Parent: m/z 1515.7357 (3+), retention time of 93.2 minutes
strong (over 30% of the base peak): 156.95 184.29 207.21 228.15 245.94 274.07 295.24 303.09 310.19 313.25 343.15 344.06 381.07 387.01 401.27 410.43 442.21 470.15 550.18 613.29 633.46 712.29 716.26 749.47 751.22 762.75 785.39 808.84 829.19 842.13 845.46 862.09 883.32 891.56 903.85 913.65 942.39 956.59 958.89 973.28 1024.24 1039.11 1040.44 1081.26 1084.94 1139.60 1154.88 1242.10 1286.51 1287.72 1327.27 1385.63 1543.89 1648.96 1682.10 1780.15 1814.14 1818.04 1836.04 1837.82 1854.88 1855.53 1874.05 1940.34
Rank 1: [Carbamidomethyl]-DTLTISGKPEVTC[Carbamidomethyl]VVVDVGQDDPEVQFSWFVDNVEVHTAR, long shot
Fragment assignments:
228.15: y2-H2O
245.94: y2 or a2
274.07: b2
387.01: b3
550.18: b10++
712.29: y6
1040.44: y9
1139.60: y10
1242.10: b23++
1286.51: y11
1543.89: y27++

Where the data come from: Protease for the digest: trypsin. The experiment used HCD for fragmentation. Fragment tolerance: 0.5 m/z.